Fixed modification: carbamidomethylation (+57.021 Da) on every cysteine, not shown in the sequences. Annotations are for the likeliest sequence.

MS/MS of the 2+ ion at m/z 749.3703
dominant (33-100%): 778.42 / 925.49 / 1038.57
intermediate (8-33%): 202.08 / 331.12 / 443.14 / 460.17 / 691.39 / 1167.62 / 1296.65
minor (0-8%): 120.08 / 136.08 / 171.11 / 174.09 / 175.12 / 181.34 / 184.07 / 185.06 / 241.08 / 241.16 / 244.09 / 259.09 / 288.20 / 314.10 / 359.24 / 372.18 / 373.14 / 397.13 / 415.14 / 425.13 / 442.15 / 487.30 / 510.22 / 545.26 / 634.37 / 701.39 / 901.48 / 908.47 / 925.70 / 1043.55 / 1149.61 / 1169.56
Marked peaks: imm. F 120.08, a2 174.09, y1 175.12, b2-H2O 184.07, b2-NH3 185.06, b2 202.08, int. EE-H2O 241.08, int. NE 244.09, int. EE 259.09, y2 288.20, b3-NH3 314.10, b3 331.12, y3 359.24, int. EEI 372.18, int. NEE 373.14, b4-H2O 442.15, b4-NH3 443.14, b4 460.17, y4 487.30, y5 634.37, y6 691.39, y7 778.42, y8-NH3 908.47, y8 925.49, y9 1038.57, y10-H2O 1149.61, y10 1167.62, y11 1296.65
First choice: SNEEIFSGFQALR (prob. 99%)
Molecular formula: C66H100N18O22
Theoretical neutral mass: 1496.7260 Da
Precursor error: +0.1 ppm
Share of listed intensity explained: 94%
Backbone bonds with an ion: 11 of 12
From protein: Prefoldin subunit 2 (LOC113505915, A0A7E5WVM7)
Organism: Trichoplusia ni
Stretches of unproven order: S1-N2

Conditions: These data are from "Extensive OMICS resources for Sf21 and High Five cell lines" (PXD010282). Organisms in this study: Spodoptera frugiperda and Trichoplusia ni. Cleavage enzyme: trypsin. Fragments with a clear isotope pattern were recalculated as singly charged ions.